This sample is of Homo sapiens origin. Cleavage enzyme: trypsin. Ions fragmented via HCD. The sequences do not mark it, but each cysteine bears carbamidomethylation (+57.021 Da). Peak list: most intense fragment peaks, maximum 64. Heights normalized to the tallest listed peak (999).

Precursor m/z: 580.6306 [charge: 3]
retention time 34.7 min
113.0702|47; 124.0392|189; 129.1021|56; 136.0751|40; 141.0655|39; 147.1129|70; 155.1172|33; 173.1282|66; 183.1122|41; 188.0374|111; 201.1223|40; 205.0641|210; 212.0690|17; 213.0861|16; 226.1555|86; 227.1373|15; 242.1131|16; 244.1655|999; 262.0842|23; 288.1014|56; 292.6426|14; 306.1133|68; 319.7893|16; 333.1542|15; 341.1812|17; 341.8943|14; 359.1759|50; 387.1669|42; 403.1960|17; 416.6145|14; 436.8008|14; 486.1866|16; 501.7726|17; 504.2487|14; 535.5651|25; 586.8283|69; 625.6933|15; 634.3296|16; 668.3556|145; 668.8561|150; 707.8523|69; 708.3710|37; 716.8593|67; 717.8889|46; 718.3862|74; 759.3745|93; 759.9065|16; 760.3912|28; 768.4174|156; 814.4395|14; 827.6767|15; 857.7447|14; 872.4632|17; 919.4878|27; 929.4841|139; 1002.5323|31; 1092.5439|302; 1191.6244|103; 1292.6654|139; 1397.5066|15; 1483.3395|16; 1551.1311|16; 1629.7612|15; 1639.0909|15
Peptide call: GM(ox)TVYGLPRQVYDPK
P(correct): 99%
Modified residues: oxidation on M2
Chemical formula: C78H122N20O23S
Calculated mass: 1738.8712 Da
Precursor error: -0.7 ppm
Protein: Calponin-1 (CNN1, P51911)
Location: 257-271
Measured neutral mass: 1738.870 Da
Matched peaks:
113.0702|47 (?); 124.0392|189 (?); 129.1021|56 (y1-H2O); 136.0751|40 (imm. Y); 141.0655|39 (b2-CH4SO); 147.1129|70 (y1); 155.1172|33 (?); 173.1282|66 (internal TV-CO); 183.1122|41 (internal TV-H2O); 188.0374|111 (?); 201.1223|40 (internal TV); 205.0641|210 (b2); 212.0690|17 (?); 213.0861|16 (internal DP); 226.1555|86 (y2-H2O); 227.1373|15 (y2-NH3); 242.1131|16 (b3-CH4SO); 244.1655|999 (y2); 262.0842|23 (?); 288.1014|56 (b3-H2O); 292.6426|14 (?); 306.1133|68 (b3); 319.7893|16 (?); 333.1542|15 (?); 341.1812|17 (y3-H2O); 341.8943|14 (?); 359.1759|50 (?); 387.1669|42 (b4-H2O); 403.1960|17 (?); 416.6145|14 (?); 436.8008|14 (?); 486.1866|16 (?); 501.7726|17 (y8++); 504.2487|14 (y4-H2O); 535.5651|25 (?); 586.8283|69 (y10++); 625.6933|15 (?); 634.3296|16 (?); 668.3556|145 (y11++); 668.8561|150 (y11++ isotope); 707.8523|69 (?); 708.3710|37 (?); 716.8593|67 (?); 717.8889|46 (y12++); 718.3862|74 (y12++ isotope); 759.3745|93 (internal PRQVYD); 759.9065|16 (y13-NH3++); 760.3912|28 (?); 768.4174|156 (y13++); 814.4395|14 (?); 827.6767|15 (?); 857.7447|14 (?); 872.4632|17 (?); 919.4878|27 (?); 929.4841|139 (?); 1002.5323|31 (y8); 1092.5439|302 (?); 1191.6244|103 (?); 1292.6654|139 (?); 1397.5066|15 (?); 1483.3395|16 (?); 1551.1311|16 (?); 1629.7612|15 (?); 1639.0909|15 (?)